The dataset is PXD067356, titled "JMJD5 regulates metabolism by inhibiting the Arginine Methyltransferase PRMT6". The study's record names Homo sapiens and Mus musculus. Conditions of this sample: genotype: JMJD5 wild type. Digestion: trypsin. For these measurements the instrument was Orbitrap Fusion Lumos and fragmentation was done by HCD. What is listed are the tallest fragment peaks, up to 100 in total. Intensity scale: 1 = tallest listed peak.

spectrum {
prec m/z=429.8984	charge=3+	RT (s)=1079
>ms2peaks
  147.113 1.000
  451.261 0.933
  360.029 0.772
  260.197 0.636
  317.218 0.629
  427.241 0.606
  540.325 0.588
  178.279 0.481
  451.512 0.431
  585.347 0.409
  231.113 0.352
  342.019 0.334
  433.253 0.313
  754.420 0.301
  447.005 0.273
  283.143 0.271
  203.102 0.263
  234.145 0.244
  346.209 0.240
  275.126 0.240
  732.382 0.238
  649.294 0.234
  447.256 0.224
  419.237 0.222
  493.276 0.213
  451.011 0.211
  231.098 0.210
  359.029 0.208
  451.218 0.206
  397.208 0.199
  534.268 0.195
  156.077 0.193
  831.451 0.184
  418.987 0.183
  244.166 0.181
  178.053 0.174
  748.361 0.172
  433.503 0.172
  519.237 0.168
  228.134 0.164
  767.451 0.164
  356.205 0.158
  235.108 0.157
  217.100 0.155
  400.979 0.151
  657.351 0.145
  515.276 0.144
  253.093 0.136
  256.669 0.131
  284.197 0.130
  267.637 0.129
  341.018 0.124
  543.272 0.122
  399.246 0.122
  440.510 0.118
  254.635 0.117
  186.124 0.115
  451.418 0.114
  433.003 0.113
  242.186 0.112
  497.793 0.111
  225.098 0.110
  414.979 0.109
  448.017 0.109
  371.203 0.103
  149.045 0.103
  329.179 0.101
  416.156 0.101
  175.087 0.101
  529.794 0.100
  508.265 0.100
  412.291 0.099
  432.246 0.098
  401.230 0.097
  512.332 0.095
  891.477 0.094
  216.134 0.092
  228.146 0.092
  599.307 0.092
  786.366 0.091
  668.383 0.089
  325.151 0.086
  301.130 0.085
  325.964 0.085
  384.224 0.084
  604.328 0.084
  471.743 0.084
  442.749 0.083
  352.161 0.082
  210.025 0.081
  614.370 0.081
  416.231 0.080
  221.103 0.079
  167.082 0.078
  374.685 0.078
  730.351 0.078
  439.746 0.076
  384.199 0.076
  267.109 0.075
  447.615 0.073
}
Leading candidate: ARQALVDHYSK [99%]
PTMs: none
Chemical formula: C56H90N18O17
Precursor mass error: +0.2 ppm
Backbone bonds with an ion: 9 of 10
Neutral mass: 1286.673 Da
Fragment assignments:
147.11: y1
427.24: b4
540.33: b5
754.42: b7
234.15: y2
649.29: y5
397.21: y3
534.27: y4
748.36: y6
356.21: b3
284.20: internal-ALV
267.64: y4++
399.25: a4
416.16: internal-DHY
512.33: a5
891.48: b8
216.13: y2-H2O
228.15: b2
325.15: y5++
352.16: internal-VDH
374.69: y6++
730.35: y6-H2O